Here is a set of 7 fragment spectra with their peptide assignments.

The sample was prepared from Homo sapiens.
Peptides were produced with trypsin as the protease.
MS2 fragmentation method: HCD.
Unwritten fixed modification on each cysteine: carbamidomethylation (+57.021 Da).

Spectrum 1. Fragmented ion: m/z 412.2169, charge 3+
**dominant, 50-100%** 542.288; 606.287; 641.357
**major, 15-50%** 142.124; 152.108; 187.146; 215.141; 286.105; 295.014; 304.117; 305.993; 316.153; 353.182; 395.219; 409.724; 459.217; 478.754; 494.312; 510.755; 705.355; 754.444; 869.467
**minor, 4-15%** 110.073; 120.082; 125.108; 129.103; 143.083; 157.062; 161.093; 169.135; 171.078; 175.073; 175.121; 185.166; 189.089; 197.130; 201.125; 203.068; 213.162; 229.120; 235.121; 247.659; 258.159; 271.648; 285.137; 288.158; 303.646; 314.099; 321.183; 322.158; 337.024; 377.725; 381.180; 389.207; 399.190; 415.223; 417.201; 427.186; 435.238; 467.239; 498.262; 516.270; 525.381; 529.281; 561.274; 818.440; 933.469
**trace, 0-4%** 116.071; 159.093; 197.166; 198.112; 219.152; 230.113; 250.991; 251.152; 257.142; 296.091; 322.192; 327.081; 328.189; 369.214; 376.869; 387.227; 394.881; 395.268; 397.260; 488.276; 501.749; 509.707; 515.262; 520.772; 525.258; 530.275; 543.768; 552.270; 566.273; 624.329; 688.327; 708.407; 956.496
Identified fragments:
* 175.121 = y1
* 322.158 = y2
* 459.217 = y3
* 230.113 = y3²⁺
* 606.287 = y4
* 303.646 = y4²⁺
* 705.355 = y5
* 353.182 = y5²⁺
* 818.440 = y6
* 409.724 = y6²⁺
* 933.469 = y7
* 467.239 = y7²⁺
* 510.755 = y8²⁺
* 561.274 = y9²⁺
* 215.141 = b2
* 417.201 = b4
* 258.159 = y2-CH4SO
* 395.219 = y3-CH4SO
* 198.112 = y3-CH4SO²⁺
* 542.288 = y4-CH4SO
* 271.648 = y4-CH4SO²⁺
* 641.357 = y5-CH4SO
* 688.327 = y5-NH3
* 321.183 = y5-CH4SO²⁺
* 754.444 = y6-CH4SO
* 377.725 = y6-CH4SO²⁺
* 869.467 = y7-CH4SO
* 435.238 = y7-CH4SO²⁺
* 956.496 = y8-CH4SO
* 478.754 = y8-CH4SO²⁺
* 501.749 = y8-H2O²⁺
* 529.281 = y9-CH4SO²⁺
* 552.270 = y9-H2O²⁺
* 197.130 = b2-H2O
* 399.190 = b4-H2O
* 187.146 = a2
* 389.207 = a4
* 286.105 = internal-TSD-H2O
* 304.117 = internal-TSD
* 316.153 = internal-SDL
* 328.189 = internal-DLV
* 415.223 = internal-SDLV
* 110.073 = Imm-H
* 120.082 = Imm-F
First choice: LTSDLVFHM(ox)R, 0.99

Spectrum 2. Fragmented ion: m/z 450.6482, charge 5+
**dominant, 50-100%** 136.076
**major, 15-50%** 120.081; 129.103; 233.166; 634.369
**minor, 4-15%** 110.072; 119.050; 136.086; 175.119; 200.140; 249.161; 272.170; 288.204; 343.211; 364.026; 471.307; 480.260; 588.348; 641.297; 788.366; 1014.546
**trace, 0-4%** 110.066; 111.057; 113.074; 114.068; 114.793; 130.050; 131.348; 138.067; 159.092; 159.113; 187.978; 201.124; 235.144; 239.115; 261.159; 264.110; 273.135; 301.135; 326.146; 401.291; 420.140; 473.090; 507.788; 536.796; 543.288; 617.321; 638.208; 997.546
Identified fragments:
* 175.119 = y1
* 272.170 = y2
* 343.211 = y3
* 471.307 = y4
* 634.369 = y5
* 480.260 = y8²⁺
* 536.796 = y9²⁺
* 1014.546 = b9
* 507.788 = b9²⁺
* 997.546 = b9-NH3
* 200.140 = internal-KA
* 201.124 = internal-LS
* 239.115 = internal-TH
* 326.146 = internal-STH
* 110.072 = Imm-H
* 136.076 = Imm-Y
First choice: KLSRADLTEYLSTHYKAPR, 0.90

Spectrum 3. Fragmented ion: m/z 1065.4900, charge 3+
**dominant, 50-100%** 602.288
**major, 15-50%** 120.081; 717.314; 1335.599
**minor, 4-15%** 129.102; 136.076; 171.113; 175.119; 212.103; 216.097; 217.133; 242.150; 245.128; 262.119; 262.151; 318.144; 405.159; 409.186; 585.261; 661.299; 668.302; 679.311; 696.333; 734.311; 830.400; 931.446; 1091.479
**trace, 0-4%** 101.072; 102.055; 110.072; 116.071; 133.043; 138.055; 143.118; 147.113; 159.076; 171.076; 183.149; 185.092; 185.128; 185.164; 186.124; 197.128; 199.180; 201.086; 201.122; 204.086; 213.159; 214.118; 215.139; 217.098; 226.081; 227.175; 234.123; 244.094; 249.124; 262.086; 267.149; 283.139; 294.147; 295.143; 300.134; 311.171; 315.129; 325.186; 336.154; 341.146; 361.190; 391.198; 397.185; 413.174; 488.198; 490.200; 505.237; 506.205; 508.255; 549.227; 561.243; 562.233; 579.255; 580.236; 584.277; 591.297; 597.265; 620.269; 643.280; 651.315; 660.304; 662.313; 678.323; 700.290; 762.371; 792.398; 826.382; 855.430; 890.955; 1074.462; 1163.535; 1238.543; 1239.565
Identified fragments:
* 175.119 = y1
* 262.151 = y2
* 505.237 = y4
* 602.288 = y5
* 717.314 = y6
* 830.400 = y7
* 931.446 = y8
* 1091.479 = y9
* 1238.543 = y10
* 1335.599 = y11
* 668.302 = y11²⁺
* 336.154 = b3
* 597.265 = b5
* 696.333 = b6
* 584.277 = y5-H2O
* 585.261 = y5-NH3
* 700.290 = y6-NH3
* 171.076 = b2-H2O
* 318.144 = b3-H2O
* 579.255 = b5-H2O
* 580.236 = b5-NH3
* 678.323 = b6-H2O
* 679.311 = b6-NH3
* 792.398 = b7-NH3
* 159.076 = internal-AS
* 185.164 = internal-VL-CO
* 186.124 = internal-NV-CO
* 197.128 = internal-LT-H2O
* 201.086 = internal-AE
* 212.103 = internal-PN
* 213.159 = internal-VL
* 214.118 = internal-NV
* 215.139 = internal-LT
* 216.097 = internal-TN
* 217.133 = internal-FP-CO
* 226.081 = internal-EN-H2O
* 234.123 = internal-FN-CO
* 244.094 = internal-EN
* 245.128 = internal-FP
* 249.124 = internal-TF
* 262.086 = internal-CT
* 262.119 = internal-FN
* 267.149 = internal-FF-CO
* 295.143 = internal-FF
* 315.129 = internal-AEN
* 341.146 = internal-PNE
* 405.159 = internal-PFC
* 409.186 = internal-FFN
* 506.205 = internal-PFCT
* 508.255 = internal-FFNV
* 101.072 = Imm-Q
* 102.055 = Imm-E
* 120.081 = Imm-F
* 133.043 = Imm-C(cam)
First choice: STFFNVLTNSQASAENFPFCTIDPNESR at M+1, 0.85

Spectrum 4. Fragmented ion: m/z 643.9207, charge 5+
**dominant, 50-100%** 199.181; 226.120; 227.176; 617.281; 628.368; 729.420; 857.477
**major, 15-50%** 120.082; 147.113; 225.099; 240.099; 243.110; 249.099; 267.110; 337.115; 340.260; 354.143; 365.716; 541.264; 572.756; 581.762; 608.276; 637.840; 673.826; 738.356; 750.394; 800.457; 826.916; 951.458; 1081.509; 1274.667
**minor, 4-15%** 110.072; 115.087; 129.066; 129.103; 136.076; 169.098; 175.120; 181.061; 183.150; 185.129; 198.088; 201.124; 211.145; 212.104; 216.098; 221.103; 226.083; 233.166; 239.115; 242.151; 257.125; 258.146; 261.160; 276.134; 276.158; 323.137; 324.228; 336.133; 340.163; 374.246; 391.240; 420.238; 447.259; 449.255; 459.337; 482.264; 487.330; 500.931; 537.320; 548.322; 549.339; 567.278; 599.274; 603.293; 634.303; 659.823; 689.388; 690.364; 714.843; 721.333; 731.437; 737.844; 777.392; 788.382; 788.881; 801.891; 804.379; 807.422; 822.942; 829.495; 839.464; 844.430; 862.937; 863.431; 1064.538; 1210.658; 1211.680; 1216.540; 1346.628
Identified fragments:
* 147.113 = y1
* 391.240 = y3
* 804.379 = y6
* 951.458 = y7
* 1064.538 = y8
* 1274.667 = y10
* 637.840 = y10²⁺
* 750.394 = y12²⁺
* 807.422 = y13²⁺
* 267.110 = b2
* 354.143 = b3
* 581.762 = b11²⁺
* 617.281 = b12²⁺
* 1346.628 = b13
* 673.826 = b13²⁺
* 737.844 = b14²⁺
* 801.891 = b15²⁺
* 129.103 = y1-H2O
* 862.937 = y14-NH3²⁺
* 249.099 = b2-H2O
* 336.133 = b3-H2O
* 572.756 = b11-H2O²⁺
* 608.276 = b12-H2O²⁺
* 239.115 = a2
* 258.146 = internal-SLG
* 324.228 = internal-PLI
* 340.163 = internal-QNP
* 374.246 = internal-LIF
* 110.072 = Imm-H
* 120.082 = Imm-F
First choice: EHSSLGHADLDALQQNPQPLIFHM(ox)EMLK, 0.85; EHSSLGHADLDALQQNPQPLIFHMEM(ox)LK, 0.10
Too few site-determining ions to place the modification firmly.

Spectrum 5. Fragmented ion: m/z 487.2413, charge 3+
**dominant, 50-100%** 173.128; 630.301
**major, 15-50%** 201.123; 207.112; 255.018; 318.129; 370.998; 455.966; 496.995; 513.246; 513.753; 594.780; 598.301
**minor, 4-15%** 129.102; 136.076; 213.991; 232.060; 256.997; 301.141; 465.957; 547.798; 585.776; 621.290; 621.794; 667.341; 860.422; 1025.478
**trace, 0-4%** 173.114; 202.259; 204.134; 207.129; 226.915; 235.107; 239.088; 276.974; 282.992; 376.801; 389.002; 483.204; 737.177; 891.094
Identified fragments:
* 204.134 = y2
* 667.341 = y6
* 1025.478 = y9
* 513.246 = y9²⁺
* 594.780 = y10²⁺
* 630.301 = y11²⁺
* 201.123 = b2
* 129.102 = y1-H2O
* 585.776 = y10-H2O²⁺
* 598.301 = y11-CH4SO²⁺
* 621.290 = y11-H2O²⁺
* 173.128 = a2
* 207.112 = internal-AY-CO
* 235.107 = internal-AY
* 136.076 = Imm-Y
* 513.753 = y9²⁺ M+1
* 621.794 = y11-H2O²⁺ M+1
First choice: TVAYTEQKM(ox)TSGK, 0.90

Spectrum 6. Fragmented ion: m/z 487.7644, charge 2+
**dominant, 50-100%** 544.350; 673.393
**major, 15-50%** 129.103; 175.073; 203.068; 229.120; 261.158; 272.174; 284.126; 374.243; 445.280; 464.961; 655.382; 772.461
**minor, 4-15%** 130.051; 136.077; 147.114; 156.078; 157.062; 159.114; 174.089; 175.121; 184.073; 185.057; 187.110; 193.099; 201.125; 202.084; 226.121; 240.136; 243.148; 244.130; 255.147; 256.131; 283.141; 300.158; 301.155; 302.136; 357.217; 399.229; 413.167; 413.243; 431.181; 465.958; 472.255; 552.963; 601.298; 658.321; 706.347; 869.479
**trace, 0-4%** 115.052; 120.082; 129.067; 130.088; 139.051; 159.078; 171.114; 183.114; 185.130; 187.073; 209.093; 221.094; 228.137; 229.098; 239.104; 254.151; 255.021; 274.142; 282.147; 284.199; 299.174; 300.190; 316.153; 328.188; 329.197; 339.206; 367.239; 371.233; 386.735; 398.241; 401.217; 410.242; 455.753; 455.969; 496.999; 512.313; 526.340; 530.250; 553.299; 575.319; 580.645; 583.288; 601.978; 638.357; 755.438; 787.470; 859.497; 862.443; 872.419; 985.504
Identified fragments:
* 147.114 = y1
* 261.158 = y2
* 374.243 = y3
* 445.280 = y4
* 544.350 = y5
* 673.393 = y6
* 772.461 = y7
* 386.735 = y7²⁺
* 859.497 = y8
* 203.068 = b2
* 302.136 = b3
* 431.181 = b4
* 530.250 = b5
* 129.103 = y1-H2O
* 130.088 = y1-NH3
* 243.148 = y2-H2O
* 244.130 = y2-NH3
* 357.217 = y3-NH3
* 655.382 = y6-H2O
* 755.438 = y7-NH3
* 185.057 = b2-H2O
* 284.126 = b3-H2O
* 413.167 = b4-H2O
* 175.073 = a2
* 274.142 = a3
* 159.114 = internal-SV-CO
* 171.114 = internal-VA
* 185.130 = internal-AL
* 187.110 = internal-SV
* 201.125 = internal-VE-CO
* 228.137 = internal-LN
* 229.120 = internal-VE
* 282.147 = internal-EVA-H2O
* 284.199 = internal-VAL
* 299.174 = internal-ALN
* 300.158 = internal-EVA
* 316.153 = internal-SVE
* 328.188 = internal-VEV
* 398.241 = internal-VALN
* 399.229 = internal-VEVA
* 413.243 = internal-EVAL
First choice: N(deam)SVEVALNK, 0.99

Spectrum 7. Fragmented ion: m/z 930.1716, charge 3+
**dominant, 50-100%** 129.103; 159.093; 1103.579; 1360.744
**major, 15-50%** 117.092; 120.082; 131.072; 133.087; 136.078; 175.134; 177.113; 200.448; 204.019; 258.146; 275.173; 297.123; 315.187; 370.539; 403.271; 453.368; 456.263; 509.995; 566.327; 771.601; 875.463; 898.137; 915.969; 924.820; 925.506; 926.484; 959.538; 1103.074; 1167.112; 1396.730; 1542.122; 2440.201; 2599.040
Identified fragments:
* 275.173 = y2
* 403.271 = y3
* 566.327 = y4
* 1103.074 = y18²⁺
* 1167.112 = y19²⁺
* 456.263 = b4
* 959.538 = b8
* 258.146 = y2-NH3
* 1103.579 = b19-NH3²⁺
* 129.103 = a2
* 120.082 = Imm-F
* 136.078 = Imm-Y
* 159.093 = Imm-W
First choice: VGLWKDIFTVSMNEKFDLVYKQK, 0.90